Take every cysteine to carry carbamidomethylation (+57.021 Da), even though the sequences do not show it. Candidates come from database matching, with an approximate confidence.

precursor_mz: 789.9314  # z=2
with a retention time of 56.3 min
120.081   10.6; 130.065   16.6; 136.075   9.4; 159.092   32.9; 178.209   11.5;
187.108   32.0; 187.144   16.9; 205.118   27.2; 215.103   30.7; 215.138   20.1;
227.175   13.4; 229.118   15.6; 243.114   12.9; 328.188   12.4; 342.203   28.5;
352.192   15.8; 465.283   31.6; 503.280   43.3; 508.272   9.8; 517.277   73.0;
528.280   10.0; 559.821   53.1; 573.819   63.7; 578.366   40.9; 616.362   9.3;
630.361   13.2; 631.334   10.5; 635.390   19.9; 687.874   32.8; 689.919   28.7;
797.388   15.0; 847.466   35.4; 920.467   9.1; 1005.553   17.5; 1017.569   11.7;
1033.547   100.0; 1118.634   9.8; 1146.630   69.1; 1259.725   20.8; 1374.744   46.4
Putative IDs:
1. LTHLLGPDWLLDVS	confident
PTMs: none | Monoisotopic mass: 1577.8453 Da | Bond coverage: 9 of 13 | Observed mass: 1577.848 Da | Cleavage: one end was not made by the enzyme
Assignments: W immonium at 159.092; y2-H2O at 187.108; a2 at 187.144; y2 at 205.118; int(DV) at 215.103; b2 at 215.138; int(LL) at 227.175; int(LD) at 229.118; int(LDV) at 328.188; int(LLD) at 342.203; int(THL) at 352.192; b4 at 465.283; b9-H2O++ at 508.272; b9++ at 517.277; int(DWLL) at 528.280; b10++ at 573.819; b5 at 578.366; b11++ at 630.361; b6 at 635.390; b12++ at 687.874; b8 at 847.466; a9 at 1005.553; b9 at 1033.547; a10 at 1118.634; b10 at 1146.630; b11 at 1259.725; b12 at 1374.744

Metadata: The sample: run type: standard; material: synthetic tryptic peptide pool. Mass spectrometer: Orbitrap Fusion ETD. Fragmentation method: HCD. These are synthetic peptides, not a digest.